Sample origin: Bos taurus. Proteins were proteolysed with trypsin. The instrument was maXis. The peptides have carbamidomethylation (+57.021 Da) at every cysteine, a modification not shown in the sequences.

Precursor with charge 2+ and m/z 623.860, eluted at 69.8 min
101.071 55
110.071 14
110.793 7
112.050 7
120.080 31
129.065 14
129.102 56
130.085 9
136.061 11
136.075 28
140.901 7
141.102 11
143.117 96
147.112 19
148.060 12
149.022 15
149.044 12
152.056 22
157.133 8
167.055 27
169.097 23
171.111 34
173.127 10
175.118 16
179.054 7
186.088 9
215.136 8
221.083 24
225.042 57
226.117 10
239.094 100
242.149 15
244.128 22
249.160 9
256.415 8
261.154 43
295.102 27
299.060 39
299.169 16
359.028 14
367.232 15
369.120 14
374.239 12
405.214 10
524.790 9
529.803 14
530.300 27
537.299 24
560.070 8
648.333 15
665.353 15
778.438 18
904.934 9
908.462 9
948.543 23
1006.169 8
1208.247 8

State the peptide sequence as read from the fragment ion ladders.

The precursor at m/z 623.860 with charge 2+ has a neutral mass of 1245.705 Da.

From the C-terminus, the y series, with water plus one proton (19.018) as its origin:
y1 147.112: +128.094 = K
y2 261.154: +114.042 = N
y3 374.239: +113.085 = L/I
y4 537.299: +163.060 = Y
y5 665.353: +128.054 = Q
y6 778.438: +113.085 = L/I
y8 948.543: +170.105 = a gap that could be A + V, or G + L/I
From the final y ion to the whole peptide (MH+): 298.17 = a gap of unknown composition

b series | from N-terminus | start H+ (1.007):
b2 171.111: +170.104 = a gap that could be A + V, or G + L/I
b3 299.169: +128.058 = Q

So far the sequence reads (170.104 Da)Q(170.105 Da)LQYLNK, with masses in place of the unread parts. Each L may be isoleucine.

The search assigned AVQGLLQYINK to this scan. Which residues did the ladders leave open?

- AV: calculated 170.106, observed 170.104
- GL: calculated 170.106, observed 170.105
Peptide mass: 1245.708 Da (calculated).

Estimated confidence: almost certain, 99%
Fragment ions: 101.071: imm Q | 129.102: y1-H2O | 130.085: y1-NH3 | 136.075: imm Y | 143.117: a2 | 147.112: y1 | 171.111: b2 | 244.128: y2-NH3 | 261.154: y2 | 299.169: b3 | 374.239: y3 | 405.214: internal LQY | 537.299: y4 | 648.333: y5-NH3 | 665.353: y5 | 778.438: y6 | 948.543: y8